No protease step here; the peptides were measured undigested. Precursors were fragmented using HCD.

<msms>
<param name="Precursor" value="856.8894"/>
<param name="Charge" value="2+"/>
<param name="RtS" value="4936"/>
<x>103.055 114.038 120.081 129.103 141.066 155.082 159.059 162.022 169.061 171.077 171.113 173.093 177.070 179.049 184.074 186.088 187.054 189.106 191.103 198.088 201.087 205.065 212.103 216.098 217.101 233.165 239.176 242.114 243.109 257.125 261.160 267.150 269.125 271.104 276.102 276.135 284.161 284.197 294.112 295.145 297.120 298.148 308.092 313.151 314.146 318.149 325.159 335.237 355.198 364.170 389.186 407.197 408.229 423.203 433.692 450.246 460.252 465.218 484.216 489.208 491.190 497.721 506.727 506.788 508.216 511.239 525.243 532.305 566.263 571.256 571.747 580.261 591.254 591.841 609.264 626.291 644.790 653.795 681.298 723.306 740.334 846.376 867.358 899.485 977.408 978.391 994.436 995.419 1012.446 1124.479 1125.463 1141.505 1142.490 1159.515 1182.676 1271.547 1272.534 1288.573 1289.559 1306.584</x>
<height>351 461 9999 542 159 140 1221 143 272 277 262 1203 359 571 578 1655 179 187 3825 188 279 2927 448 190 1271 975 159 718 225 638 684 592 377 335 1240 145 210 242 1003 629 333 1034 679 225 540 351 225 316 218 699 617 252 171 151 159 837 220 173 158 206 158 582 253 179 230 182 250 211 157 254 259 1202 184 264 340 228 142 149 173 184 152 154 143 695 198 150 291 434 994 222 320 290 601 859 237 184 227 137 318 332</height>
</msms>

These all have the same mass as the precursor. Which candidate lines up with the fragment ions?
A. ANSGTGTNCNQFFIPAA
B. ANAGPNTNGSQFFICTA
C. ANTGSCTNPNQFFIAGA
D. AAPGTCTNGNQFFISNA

Choose B, ANAGPNTNGSQFFICTA. Series b and y, matched ions: 1 for A, 12 for B, 1 for C and 0 for D.

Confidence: 0.98
Interpreted peaks:
191.103 → y(2)
294.112 → y(3)
407.197 → y(4)
186.088 → b(2)
257.125 → b(3)
314.146 → b(4)
525.243 → b(6)
626.291 → b(7)
740.334 → b(8)
1012.446 → b(11)
1159.515 → b(12)
1306.584 → b(13)
173.093 → y(2)-H2O
276.102 → y(3)-H2O
389.186 → y(4)-H2O
169.061 → b(2)-NH3
297.120 → b(4)-NH3
508.216 → b(6)-NH3
609.264 → b(7)-NH3
723.306 → b(8)-NH3
867.358 → b(10)-NH3
994.436 → b(11)-H2O
995.419 → b(11)-NH3
1141.505 → b(12)-H2O
1142.490 → b(12)-NH3
1288.573 → b(13)-H2O
1289.559 → b(13)-NH3
155.082 → int. GP
177.070 → int. CT-CO
187.054 → int. CT-H2O
189.106 → int. IC-CO
198.088 → int. NT-H2O
205.065 → int. CT
212.103 → int. PN
216.098 → int. NT
217.101 → int. IC
233.165 → int. FI-CO
243.109 → int. NAG
261.160 → int. FI
267.150 → int. FF-CO
269.125 → int. GPN
276.135 → int. QF
295.145 → int. FF
313.151 → int. PNT
318.149 → int. ICT
364.170 → int. FIC
408.229 → int. FFI
423.203 → int. QFF
465.218 → int. FICT
484.216 → int. PNTNG
511.239 → int. FFIC
120.081 → F immonium